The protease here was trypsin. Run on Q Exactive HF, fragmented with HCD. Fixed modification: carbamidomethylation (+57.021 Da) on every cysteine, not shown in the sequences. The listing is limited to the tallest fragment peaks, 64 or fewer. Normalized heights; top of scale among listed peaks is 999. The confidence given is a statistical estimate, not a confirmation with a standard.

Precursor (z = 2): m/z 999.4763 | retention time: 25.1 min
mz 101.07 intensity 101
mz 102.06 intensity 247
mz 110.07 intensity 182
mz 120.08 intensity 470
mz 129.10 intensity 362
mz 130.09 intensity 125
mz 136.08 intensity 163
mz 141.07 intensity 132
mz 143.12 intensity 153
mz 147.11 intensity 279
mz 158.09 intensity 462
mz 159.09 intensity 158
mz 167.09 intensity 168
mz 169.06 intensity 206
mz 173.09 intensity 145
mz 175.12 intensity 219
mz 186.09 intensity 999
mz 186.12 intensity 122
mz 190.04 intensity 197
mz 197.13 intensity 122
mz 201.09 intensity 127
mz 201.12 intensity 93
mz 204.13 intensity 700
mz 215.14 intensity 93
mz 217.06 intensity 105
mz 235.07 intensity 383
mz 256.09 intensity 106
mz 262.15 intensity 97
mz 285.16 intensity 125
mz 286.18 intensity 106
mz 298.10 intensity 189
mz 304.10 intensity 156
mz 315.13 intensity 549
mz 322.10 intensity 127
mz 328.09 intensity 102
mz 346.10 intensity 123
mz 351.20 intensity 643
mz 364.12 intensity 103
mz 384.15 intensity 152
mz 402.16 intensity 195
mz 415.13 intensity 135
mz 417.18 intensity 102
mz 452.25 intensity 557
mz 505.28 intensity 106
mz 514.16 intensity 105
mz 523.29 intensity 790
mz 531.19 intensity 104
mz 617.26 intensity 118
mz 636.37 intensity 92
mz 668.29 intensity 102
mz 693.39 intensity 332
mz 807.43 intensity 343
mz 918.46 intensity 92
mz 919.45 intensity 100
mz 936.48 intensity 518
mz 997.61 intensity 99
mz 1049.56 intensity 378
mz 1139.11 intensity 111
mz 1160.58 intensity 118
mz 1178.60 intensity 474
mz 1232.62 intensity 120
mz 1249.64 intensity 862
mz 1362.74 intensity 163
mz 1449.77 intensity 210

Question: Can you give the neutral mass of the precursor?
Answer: 1996.938 Da, which is the difference m/z − 1.00728 multiplied by 2.

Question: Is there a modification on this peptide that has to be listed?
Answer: The answer is yes: oxidation on M5.

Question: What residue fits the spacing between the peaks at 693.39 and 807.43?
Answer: The difference is 114.04, which corresponds to asparagine (N), residue mass 114.04.

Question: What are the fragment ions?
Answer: 147.11 y1, 204.13 y2, 351.20 y3, 452.25 y4, 523.29 y5, 636.37 y6, 693.39 y7, 807.43 y8, 936.48 y9, 1049.56 y10, 1178.60 y11, 1249.64 y12, 1362.74 y13, 1449.77 y14, 186.09 b2, 315.13 b3, 402.16 b4, 129.10 y1-H2O, 130.09 y1-NH3, 186.12 y2-H2O, 505.28 y5-H2O, 918.46 y9-H2O, 919.45 y9-NH3, 1160.58 y11-H2O, 1232.62 y12-NH3, 169.06 b2-NH3, 298.10 b3-NH3, 384.15 b4-H2O, 531.19 b5-H2O, 158.09 a2, 173.09 int. AT, 201.09 int. AE, 201.12 int. SL, 217.06 int. SM(ox)-H2O, 235.07 int. SM(ox), 285.16 int. NGI, 286.18 int. IAT, 304.10 int. SM(ox)S-H2O, 322.10 int. SM(ox)S, 346.10 int. ESM(ox)-H2O, 364.12 int. ESM(ox), 102.06 imm(E), 120.08 imm(F)

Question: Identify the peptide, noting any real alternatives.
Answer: NAESM(ox)SLAEIENGIATFGK
Confidence in the match: very high
Could also be: n/a

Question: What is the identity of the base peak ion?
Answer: That's b2 at m/z 186.09, in other words the first 2 residues (NA), charge 1+.